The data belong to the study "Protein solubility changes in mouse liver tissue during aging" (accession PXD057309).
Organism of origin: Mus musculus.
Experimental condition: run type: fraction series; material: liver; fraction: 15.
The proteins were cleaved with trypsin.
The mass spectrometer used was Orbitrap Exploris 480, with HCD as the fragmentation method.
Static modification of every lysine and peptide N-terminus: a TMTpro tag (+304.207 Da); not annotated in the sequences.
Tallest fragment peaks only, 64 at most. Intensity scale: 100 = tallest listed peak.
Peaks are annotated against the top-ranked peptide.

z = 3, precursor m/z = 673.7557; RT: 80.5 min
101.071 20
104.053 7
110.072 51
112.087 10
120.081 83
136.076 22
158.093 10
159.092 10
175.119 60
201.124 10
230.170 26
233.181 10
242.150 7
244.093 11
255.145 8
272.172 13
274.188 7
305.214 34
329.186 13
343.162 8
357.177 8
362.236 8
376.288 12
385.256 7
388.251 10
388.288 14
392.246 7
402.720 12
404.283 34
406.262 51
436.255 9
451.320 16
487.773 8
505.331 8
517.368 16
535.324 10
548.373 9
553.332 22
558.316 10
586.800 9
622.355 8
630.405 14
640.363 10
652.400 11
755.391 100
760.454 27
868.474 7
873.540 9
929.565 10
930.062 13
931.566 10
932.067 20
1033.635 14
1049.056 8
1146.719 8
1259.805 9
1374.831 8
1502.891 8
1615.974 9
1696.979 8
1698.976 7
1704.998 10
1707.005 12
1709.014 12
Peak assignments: imm(Q) at 101.071, imm(R-NH3) at 112.087, y1-NH3 at 158.093, y1 at 175.119, y2-NH3 at 255.145, y2 at 272.172, cleaved tag at 305.214, int(LQD) at 357.177, a1 at 376.288, y3 at 385.256, b1 at 404.283, b2 at 517.368, y8^2+ at 630.405, b4 at 760.454, b5 at 873.540, y6 at 1033.635, y7 at 1146.719, y8 at 1259.805, y9 at 1374.831, y10 at 1502.891, y11 at 1615.974
ID: VLQDLLSEKLPR (high, 99%)
Molecular formula: C79[13C]14H161N19[15N]4O25; Matched intensity: 32%; Cleavages seen: 9 of 11; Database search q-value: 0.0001; Organism: Mus musculus; Precursor neutral mass: 2018.245 Da; Order not shown by the fragments: S7-K9